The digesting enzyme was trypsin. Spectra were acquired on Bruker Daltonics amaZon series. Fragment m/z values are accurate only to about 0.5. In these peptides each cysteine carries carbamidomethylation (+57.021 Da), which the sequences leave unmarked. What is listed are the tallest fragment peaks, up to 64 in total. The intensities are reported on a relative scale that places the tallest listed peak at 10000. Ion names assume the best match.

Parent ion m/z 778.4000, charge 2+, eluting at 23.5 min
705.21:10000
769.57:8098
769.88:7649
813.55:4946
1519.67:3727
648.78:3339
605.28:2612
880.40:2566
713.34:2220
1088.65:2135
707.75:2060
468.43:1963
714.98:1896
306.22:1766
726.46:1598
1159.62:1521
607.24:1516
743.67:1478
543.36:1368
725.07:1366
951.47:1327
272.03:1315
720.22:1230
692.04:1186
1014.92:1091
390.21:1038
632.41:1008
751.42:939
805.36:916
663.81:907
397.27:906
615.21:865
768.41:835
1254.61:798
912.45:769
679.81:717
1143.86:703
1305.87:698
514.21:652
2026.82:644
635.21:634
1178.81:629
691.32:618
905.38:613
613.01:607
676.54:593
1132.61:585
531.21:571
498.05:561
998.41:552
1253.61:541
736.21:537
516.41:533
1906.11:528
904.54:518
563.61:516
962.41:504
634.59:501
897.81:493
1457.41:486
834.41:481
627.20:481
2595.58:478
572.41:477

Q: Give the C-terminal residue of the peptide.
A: K = lysine.

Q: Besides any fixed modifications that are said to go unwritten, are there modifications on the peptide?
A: No, nothing to report.

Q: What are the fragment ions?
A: 397.27 (y3), 468.43 (y4), 543.36 (b6), 605.28 (y5), 607.24 (y11(2+)), 648.78 (b13(2+)), 676.54 (y6), 705.21 (b14(2+)), 707.75 (y13(2+)), 726.46 (b8-17), 769.57 (prec-18(2+)), 813.55 (y7), 880.40 (b9), 951.47 (b10), 1088.65 (b11), 1159.62 (b12)

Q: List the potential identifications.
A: AAAEAETVHAHAHLK (99%)

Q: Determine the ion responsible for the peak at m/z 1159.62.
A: The peak at m/z 1159.62 is the ion b12, which here means the first 12 residues (AAAEAETVHAHA), charge 1+.

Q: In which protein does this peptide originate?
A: Rubrerythrin domain-containing protein (dnm_009940, A0A975GKX8), residues 179 to 193.

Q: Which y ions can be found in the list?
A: y3, y4, y5, y6, y7, y11 and y13.